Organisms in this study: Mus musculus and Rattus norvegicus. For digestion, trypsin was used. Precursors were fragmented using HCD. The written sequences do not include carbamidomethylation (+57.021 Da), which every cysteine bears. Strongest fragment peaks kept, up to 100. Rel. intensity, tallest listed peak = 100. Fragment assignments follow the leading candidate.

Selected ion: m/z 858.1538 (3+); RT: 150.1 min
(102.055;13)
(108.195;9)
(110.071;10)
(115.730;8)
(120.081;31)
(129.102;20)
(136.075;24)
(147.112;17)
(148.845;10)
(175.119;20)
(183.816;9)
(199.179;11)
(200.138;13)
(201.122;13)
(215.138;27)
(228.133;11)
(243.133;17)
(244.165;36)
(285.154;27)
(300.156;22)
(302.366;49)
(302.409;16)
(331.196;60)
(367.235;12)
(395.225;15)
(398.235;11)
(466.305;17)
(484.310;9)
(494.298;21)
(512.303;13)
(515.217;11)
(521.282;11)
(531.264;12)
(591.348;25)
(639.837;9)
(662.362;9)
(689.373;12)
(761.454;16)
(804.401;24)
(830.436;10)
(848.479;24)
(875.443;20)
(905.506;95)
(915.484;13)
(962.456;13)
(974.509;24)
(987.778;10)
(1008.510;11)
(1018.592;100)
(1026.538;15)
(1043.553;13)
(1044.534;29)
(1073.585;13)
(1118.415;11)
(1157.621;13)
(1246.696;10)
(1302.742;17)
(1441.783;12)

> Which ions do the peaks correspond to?
| m/z | ion |
|---|---|
| 147.112 | y1 +K |
| 244.165 | y2 +P |
| 331.196 | y3 +S |
| 591.348 | y5 +FI |
| 761.454 | y7 +GI |
| 848.479 | y8 +S |
| 905.506 | y9 +G |
| 1018.592 | y10 +I |
| 1302.742 | y13 +GNI |
| 243.133 | b2 +EI |
| 300.156 | b3 +G |
| 512.303 | b5 +LV |
| 1044.534 | b10 |
| 1157.621 | b11 +I |
| 1441.783 | b14 +IGN |
| 129.102 | y1-H2O |
| 395.225 | b4-H2O |
| 494.298 | b5-H2O |
| 1026.538 | b10-H2O |
| 102.055 | a1 |
| 215.138 | a2 |
| 484.310 | a5 |
| 200.138 | internal-NI-CO |
| 201.122 | internal-IS |
| 228.133 | internal-NI |
| 285.154 | internal-IGN |
| 398.235 | internal-IIGN |
| 120.081 | F immonium |

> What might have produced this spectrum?
EIGLVSACTIIIGNIIGSGIFISPK (99%)

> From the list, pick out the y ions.
y1, y2, y3, y5, y7, y8, y9, y10 and y13.

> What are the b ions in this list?
b2, b3, b5, b10, b11 and b14.

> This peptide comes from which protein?
Asc-type amino acid transporter 1 (Slc7a10, P63115, Mus musculus), residues 45 to 69 (shared; other genes: 1).